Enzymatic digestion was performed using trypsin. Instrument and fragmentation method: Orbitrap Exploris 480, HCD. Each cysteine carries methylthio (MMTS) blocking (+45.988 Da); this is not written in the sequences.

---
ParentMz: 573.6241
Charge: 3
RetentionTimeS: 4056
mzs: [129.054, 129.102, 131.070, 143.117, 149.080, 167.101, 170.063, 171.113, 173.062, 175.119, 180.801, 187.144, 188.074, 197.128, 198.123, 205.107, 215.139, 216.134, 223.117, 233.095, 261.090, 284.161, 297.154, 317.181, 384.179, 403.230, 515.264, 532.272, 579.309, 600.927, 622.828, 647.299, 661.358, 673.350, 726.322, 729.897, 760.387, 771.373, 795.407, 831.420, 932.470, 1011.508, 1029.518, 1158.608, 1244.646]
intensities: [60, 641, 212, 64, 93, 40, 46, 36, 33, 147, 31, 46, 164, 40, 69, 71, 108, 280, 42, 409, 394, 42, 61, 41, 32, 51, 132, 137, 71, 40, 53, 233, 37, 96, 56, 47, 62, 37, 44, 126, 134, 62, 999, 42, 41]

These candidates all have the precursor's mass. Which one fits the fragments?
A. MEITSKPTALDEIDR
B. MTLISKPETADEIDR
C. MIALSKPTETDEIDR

Answer: A

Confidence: confident
Assigned peaks:
m/z 1029.518: y9
m/z 233.095: a2
m/z 261.090: b2
m/z 216.134: SK internal
m/z 647.299: y5
m/z 175.119: y1
m/z 532.272: y4
m/z 932.470: y8
m/z 515.264: y9^2
m/z 831.420: y7
m/z 215.139: IT internal
m/z 673.350: y12^2
m/z 579.309: y10^2
m/z 198.123: SK-H2O internal
m/z 1011.508: y9-H2O
m/z 760.387: y6
m/z 622.828: y11^2
m/z 403.230: y3
m/z 729.897: y13^2
m/z 187.144: IT-CO internal
m/z 317.181: TSK internal
m/z 1244.646: y11
m/z 197.128: IT-H2O internal